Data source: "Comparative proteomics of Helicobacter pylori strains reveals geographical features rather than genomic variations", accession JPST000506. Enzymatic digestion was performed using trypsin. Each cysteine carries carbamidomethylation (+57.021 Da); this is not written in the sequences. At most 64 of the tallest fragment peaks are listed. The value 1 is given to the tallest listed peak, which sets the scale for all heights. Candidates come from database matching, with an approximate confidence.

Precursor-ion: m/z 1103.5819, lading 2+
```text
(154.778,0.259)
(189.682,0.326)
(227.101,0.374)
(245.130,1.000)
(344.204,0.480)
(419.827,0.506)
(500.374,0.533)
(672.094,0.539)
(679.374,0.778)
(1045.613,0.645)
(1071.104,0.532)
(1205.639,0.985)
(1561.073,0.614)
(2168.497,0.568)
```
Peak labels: 245.130 b_2 | 344.204 b_3 | 679.374 y_7 | 1045.613 y_11 | 1205.639 y_12
Potential peptides:
1. MLVVGAESTICPVGIGGFASIK	about even
Observed mass: 2205.149 Da